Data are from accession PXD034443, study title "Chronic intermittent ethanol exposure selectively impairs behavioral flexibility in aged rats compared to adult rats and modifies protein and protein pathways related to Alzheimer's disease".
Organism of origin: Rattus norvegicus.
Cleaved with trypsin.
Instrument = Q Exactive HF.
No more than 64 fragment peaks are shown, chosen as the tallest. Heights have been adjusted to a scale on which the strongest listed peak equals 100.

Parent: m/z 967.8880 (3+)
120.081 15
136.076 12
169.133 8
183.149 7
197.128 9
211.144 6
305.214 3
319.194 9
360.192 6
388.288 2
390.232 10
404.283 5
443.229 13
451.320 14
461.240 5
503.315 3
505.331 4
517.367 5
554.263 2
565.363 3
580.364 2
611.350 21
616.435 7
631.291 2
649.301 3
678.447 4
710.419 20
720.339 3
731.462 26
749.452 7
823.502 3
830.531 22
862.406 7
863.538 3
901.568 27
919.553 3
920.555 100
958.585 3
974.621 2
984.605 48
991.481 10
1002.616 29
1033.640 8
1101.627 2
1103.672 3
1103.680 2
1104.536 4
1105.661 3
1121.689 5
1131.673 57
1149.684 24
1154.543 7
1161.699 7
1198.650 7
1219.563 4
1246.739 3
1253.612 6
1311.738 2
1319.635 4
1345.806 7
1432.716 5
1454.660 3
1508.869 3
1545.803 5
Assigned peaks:
y1	451.320
y2	611.350
y3	710.419
y4	823.502
y5	920.555
y6	1033.640
y8	1161.699
b1	404.283
b2	517.367
b3	616.435
b4	731.462
b5	830.531
b6	901.568
b7	1002.616
b8	1149.684
b9	1246.739
b10	1345.806
b11	1508.869
b7-H2O	984.605
b8-H2O	1131.673
a7	974.621
a8	1121.689
int. PV-CO	169.133
int. IP-CO	183.149
int. PV	197.128
int. IP	211.144
int. PVY	360.192
int. PVYT	461.240
int. PVYTMG	649.301
F immonium	120.081
Y immonium	136.076
whole tag	305.214
Leading candidate: (tmtpro)-VLVDVATFPVYTMGAIPIVC(cam)K(tmtpro)
Est. probability: 0.99
Runners-up: -
Formula: C123[13C]14H223N25[15N]4O34S2 | Bond coverage: 18 of 20 | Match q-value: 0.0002 | Protein: Endonuclease domain containing 1 (Endod1, D3ZIP8) | Species: Rattus norvegicus | Precursor neutral mass: 2900.642 Da